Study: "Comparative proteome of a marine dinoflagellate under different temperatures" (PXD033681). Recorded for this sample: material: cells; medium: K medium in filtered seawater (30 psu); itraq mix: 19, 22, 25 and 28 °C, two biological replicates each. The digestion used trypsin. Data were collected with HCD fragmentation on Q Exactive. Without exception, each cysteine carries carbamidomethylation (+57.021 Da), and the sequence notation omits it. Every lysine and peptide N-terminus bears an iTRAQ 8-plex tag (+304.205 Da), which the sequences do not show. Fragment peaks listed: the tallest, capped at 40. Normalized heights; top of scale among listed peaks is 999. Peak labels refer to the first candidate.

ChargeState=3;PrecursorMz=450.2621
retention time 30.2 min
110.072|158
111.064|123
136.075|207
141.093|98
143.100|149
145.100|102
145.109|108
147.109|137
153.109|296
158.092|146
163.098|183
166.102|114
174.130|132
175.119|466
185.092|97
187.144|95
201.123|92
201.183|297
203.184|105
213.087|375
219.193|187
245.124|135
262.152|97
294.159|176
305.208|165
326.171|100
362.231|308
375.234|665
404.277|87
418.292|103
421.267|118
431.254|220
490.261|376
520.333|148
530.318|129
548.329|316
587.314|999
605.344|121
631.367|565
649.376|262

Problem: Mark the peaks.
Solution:
587.314,y5
375.234,y3
631.367,b4-H2O
175.119,y1
490.261,y4
213.087,int PD
548.329,b3
362.231,b1
649.376,b4
431.254,b2-H2O
294.159,y5^2+
520.333,a3
158.092,y1-NH3
245.124,y2-NH3
530.318,b3-H2O
421.267,a2
326.171,int IPD
262.152,y2
185.092,int PD-CO
201.123,int VT

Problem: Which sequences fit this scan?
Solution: GSVTIPDISR (very high, 99%)

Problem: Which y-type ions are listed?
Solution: y1, y2, y3, y4 and y5.

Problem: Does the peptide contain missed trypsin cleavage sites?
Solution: No missed sites.

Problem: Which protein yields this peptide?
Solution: K Homology domain-containing protein (PCOR1329_LOCUS66538, A0ABN9WEC0, Prorocentrum cordatum), residues 133 to 142.

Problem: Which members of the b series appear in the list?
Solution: b1, b3 and b4.